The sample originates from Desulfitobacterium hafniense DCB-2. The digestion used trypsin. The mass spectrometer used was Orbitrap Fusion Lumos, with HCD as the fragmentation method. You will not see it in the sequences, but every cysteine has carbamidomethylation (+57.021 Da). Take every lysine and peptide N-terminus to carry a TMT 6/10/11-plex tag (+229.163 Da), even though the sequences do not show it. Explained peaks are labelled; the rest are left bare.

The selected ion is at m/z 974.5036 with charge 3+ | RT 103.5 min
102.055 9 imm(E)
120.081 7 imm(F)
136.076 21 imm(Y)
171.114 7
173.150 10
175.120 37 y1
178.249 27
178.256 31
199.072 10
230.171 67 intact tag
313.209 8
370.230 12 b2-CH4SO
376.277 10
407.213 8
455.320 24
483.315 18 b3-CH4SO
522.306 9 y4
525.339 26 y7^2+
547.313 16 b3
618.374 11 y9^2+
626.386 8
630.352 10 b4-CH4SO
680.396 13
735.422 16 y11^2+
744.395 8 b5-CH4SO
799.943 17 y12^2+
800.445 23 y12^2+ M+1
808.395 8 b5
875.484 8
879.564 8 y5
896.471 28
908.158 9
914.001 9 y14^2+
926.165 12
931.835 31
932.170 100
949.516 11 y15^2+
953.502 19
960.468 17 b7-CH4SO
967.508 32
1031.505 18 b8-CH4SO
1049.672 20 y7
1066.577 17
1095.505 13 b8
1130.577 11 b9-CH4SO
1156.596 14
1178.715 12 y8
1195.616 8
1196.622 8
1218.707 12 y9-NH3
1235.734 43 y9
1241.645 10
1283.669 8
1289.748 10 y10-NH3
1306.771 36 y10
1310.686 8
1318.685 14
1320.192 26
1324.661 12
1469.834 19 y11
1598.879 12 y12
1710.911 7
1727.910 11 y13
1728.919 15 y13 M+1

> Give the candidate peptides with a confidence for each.
M[Oxidation]GLM[Oxidation]NSEAVEEYAGEGLKSFIR (confident, 99%)

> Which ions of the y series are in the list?
y1, y4, y5, y7, y8, y9, y10, y11, y12, y13, y14 and y15.